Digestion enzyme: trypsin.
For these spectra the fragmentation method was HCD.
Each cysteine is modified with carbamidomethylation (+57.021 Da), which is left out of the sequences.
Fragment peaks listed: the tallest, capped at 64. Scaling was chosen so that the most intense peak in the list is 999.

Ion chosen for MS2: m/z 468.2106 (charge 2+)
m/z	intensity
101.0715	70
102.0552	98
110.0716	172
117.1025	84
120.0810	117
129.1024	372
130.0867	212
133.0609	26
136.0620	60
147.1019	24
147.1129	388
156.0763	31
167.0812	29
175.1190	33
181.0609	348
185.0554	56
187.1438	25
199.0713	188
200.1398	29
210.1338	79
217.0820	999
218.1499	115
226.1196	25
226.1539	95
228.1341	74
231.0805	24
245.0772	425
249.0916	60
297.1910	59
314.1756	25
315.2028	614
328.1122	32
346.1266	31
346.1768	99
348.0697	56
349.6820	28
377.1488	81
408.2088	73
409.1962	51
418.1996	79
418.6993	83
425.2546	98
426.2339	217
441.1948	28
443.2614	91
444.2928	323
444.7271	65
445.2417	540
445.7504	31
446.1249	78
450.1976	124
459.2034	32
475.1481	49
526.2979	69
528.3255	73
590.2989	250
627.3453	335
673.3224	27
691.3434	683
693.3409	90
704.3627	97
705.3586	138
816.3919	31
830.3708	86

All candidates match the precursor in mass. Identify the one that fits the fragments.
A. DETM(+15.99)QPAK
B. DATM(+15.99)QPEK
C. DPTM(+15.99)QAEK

A, which is DETM(+15.99)QPAK. How many b and y ions match? 9 for A, 1 for B and 1 for C.

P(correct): 0.99
Fragment annotation: immonium Q 101.07; immonium E 102.06; y1-H2O 129.10; y1-NH3 130.09; y1 147.11; y2-H2O 200.14; a2 217.08; y2 218.15; internal QP 226.12; internal TM(+15.99)-H2O 231.08; b2 245.08; internal TM(+15.99) 249.09; y3-H2O 297.19; y6-CH4SO(2+) 314.18; y3 315.20; b3-H2O 328.11; b3 346.13; y6(2+) 346.18; internal TM(+15.99)Q 377.15; y4-NH3 426.23; y4 443.26; p-H2O(2+) 459.20; b4-H2O 475.15; y5-CH4SO 526.30; y5 590.30; y6-CH4SO 627.35; y6 691.34